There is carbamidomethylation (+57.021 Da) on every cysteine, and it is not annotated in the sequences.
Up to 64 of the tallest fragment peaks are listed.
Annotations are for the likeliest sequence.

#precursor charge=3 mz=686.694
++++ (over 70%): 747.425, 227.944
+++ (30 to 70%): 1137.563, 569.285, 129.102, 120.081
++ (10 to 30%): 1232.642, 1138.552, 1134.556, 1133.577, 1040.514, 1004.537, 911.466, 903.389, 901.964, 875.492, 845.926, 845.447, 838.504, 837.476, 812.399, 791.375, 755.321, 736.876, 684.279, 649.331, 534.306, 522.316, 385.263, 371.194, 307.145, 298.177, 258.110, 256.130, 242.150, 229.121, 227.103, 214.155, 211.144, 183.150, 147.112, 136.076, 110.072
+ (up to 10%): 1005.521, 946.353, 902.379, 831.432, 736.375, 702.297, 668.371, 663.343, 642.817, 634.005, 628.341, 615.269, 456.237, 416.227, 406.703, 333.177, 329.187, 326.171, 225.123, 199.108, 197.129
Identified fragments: H immonium 110.07, b3 256.13, internal PLS 298.18, internal LQE 371.19, y3 385.26, b5 456.24, y4 522.32, y16+++ 634.01, y12-H2O++ 736.38, y12-H2O++ 13C 736.88, y6 747.43, y14++ 845.45, y7 875.49, y15++ 901.96, y8 1004.54, y9 1133.58, y10 1232.64
Proposed sequence: TGPLSLQEVEEQPQHPLR [0.99]
Formula: C89H144N26O30
Share of listed intensity explained: 28%
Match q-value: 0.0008
Peptide ends: one end was not made by the enzyme
Stretches of unproven order: T1-G2, L6-E8, P13-Q14, P16-R18

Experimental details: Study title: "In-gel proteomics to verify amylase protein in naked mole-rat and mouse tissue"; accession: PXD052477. Species in the dataset: Mus musculus and Heterocephalus glaber. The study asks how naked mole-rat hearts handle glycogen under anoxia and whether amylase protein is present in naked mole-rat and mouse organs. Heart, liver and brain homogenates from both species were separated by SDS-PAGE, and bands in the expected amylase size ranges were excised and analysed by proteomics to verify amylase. Conditions of this sample: extract: in-gel tryptic digest. Proteins were subjected to digestion with trypsin. The peptide ions were fragmented by HCD; the mass spectrometer was Orbitrap Exploris 480.